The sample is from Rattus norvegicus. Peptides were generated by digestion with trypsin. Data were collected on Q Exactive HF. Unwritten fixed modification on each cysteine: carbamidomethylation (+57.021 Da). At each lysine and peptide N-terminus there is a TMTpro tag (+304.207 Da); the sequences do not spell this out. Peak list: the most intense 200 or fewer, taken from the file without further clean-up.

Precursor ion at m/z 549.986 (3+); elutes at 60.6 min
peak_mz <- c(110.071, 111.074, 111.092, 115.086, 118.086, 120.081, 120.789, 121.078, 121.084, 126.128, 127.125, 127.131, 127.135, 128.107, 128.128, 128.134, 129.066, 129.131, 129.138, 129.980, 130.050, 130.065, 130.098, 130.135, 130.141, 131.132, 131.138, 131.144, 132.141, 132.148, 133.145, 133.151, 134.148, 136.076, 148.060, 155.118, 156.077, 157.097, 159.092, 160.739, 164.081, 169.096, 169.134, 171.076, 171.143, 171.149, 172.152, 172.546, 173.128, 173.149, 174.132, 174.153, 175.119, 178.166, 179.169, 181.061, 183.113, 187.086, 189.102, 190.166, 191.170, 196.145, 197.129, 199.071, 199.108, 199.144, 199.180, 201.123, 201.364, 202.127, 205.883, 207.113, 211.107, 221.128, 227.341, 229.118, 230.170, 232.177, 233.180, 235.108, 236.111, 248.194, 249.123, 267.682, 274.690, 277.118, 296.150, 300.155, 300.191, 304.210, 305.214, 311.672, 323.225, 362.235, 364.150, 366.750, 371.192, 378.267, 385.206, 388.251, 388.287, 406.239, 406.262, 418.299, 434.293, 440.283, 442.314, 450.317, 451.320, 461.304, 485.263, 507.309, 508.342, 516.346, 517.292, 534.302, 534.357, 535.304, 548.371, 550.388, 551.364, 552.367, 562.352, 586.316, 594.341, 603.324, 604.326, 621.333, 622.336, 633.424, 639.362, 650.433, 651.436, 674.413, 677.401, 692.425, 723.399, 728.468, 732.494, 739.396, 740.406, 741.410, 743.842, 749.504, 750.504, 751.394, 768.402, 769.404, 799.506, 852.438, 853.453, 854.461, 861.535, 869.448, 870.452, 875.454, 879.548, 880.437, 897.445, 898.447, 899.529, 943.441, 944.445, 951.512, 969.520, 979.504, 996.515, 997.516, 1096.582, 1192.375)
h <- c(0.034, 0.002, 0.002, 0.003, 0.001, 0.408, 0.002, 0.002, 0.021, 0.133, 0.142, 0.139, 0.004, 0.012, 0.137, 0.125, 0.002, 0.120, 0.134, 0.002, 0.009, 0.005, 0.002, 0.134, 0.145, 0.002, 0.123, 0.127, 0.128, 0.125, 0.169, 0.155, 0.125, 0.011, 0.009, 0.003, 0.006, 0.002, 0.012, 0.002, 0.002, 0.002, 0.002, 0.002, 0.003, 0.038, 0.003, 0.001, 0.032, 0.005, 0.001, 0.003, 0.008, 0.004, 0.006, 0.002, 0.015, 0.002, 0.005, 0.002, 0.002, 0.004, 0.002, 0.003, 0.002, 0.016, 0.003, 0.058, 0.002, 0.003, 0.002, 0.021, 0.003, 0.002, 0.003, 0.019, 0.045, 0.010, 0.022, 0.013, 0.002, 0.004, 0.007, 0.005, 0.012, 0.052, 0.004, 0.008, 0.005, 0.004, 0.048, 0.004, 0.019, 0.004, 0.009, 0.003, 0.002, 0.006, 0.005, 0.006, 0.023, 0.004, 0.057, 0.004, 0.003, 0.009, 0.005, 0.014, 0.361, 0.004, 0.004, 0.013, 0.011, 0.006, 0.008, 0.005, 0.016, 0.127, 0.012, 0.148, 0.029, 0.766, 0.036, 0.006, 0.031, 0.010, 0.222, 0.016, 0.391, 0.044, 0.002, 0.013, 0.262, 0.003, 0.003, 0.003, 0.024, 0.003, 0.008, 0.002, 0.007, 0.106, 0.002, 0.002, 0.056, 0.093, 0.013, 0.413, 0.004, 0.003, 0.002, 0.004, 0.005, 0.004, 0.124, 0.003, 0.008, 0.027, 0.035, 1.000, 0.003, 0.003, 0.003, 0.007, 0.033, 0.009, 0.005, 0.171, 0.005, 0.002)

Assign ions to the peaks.
451.320 [y1 +K] | 552.367 [y2 +T] | 651.436 [y3 +V] | 750.504 [y4 +V] | 879.548 [y5 +E] | 406.262 [b1 +T] | 535.304 [b2 +E] | 622.336 [b3 +S] | 769.404 [b4 +F] | 898.447 [b5 +E] | 997.516 [b6 +V] | 1096.582 [b7 +V] | 434.293 [y1-NH3] | 534.357 [y2-H2O] | 267.682 [y2-H2O++] | 633.424 [y3-H2O] | 732.494 [y4-H2O] | 366.750 [y4-H2O++] | 861.535 [y5-H2O] | 517.292 [b2-H2O] | 604.326 [b3-H2O] | 751.394 [b4-H2O] | 880.437 [b5-H2O] | 979.504 [b6-H2O] | 378.267 [a1] | 507.309 [a2] | 594.341 [a3] | 741.410 [a4] | 870.452 [a5] | 969.520 [a6] | 171.149 [int(VV-CO)] | 173.128 [int(VT-CO)] | 183.113 [int(VT-H2O)] | 199.144 [int(VV)] | 201.123 [int(VT)] | 207.113 [int(SF-CO)] | 211.107 [int(EV-H2O)] | 229.118 [int(EV)] | 235.108 [int(SF)] | 249.123 [int(FE-CO)] | 277.118 [int(FE)] | 300.191 [int(VVT)] | 364.150 [int(ESF)] | 120.081 [imm. F] | 305.214 [cleaved tag] | 126.128 [reporter] | 127.125 [reporter] | 127.131 [reporter] | 127.135 [reporter] | 128.128 [reporter] | 128.134 [reporter] | 129.131 [reporter] | 129.138 [reporter] | 130.135 [reporter] | 130.141 [reporter] | 131.132 [reporter] | 131.138 [reporter] | 131.144 [reporter] | 132.141 [reporter] | 132.148 [reporter] | 133.145 [reporter] | 133.151 [reporter] | 134.148 [reporter] | 121.084 [imm. F iso1] | 172.152 [int(VV-CO) iso1] | 174.132 [int(VT-CO) iso1] | 202.127 [int(VT) iso1] | 236.111 [int(SF) iso1]

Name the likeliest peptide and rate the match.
{"TESFEVVTK": "99%"}

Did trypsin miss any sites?
The peptide contains none.

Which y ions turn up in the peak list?
y1, y2, y3, y4 and y5.